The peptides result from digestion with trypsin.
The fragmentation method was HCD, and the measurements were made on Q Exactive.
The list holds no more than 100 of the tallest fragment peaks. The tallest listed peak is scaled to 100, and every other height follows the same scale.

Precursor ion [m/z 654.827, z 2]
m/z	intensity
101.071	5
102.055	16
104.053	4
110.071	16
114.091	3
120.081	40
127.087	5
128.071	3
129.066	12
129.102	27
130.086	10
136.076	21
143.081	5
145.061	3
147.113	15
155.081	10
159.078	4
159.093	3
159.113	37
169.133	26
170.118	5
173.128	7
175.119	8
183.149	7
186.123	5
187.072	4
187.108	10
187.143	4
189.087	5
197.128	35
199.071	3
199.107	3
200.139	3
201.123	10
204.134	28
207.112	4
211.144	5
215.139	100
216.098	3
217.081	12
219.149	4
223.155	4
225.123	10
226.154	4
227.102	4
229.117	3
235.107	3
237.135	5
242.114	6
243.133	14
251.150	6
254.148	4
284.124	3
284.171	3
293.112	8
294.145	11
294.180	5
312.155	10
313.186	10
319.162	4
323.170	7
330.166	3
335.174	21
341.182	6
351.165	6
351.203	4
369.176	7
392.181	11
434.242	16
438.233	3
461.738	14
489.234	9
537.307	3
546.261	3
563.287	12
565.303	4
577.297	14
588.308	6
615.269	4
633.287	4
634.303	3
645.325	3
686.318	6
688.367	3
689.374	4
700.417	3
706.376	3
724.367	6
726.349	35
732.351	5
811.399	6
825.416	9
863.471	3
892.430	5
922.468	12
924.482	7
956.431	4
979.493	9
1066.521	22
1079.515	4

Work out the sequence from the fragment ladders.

Precursor at m/z 654.827 and 2+, hence neutral mass 1307.639 Da.

From the C-terminus, the y series, with water plus one proton (19.018) as its origin:
y1 147.113: +128.095 = K
y2 204.134: +57.021 = G
y3 335.174: +131.040 = M
y4 434.242: +99.068 = V
y5 563.287: +129.045 = E
y6 726.349: +163.062 = Y
y7 825.416: +99.067 = V
y8 922.468: +97.052 = P
y9 979.493: +57.025 = G
y10 1066.521: +87.028 = S
Intact peptide (MH+) less the final y ion: 242.13 = maybe E + L/I, or K + N; order not shown

The b series is read from the N-terminus and starts from a proton (1.007):
b2 243.133: +242.126 = maybe E + L/I, or K + N; order not shown
b3 330.166: +87.033 = S

What the steps support is [242.126 Da]SGPVYEVMGK; they leave the rest open.

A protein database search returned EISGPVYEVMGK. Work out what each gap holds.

- EI: calculated 242.127, observed 242.126
The peptide's calculated mass is 1307.643 Da.

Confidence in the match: near certain
Peak identities: y1+ (147.11), y2+ (204.13), y3+ (335.17), y4+ (434.24), y5+ (563.29), y6+ (726.35), y7+ (825.42), y8+ (922.47), y8++ (461.74), y9+ (979.49), y10+ (1066.52), b2+ (243.13), b3+ (330.17), y1-H2O+ (129.10), y1-NH3+ (130.09), y2-H2O+ (186.12), y2-NH3+ (187.11), y5-NH3+ (546.26), b2-H2O+ (225.12), b3-H2O+ (312.16), b4-H2O+ (369.18), a1+ (102.06), a2+ (215.14), int GP-CO (127.09), int SG (145.06), int GP (155.08), int PV-CO (169.13), int IS-CO (173.13), int PV (197.13), int IS (201.12), int EV (229.12), int SGP (242.11), int GPV (254.15), int YE (293.11), int SGPV (341.18), int VYE (392.18), int PVYE (489.23), immonium M (104.05), immonium Y (136.08)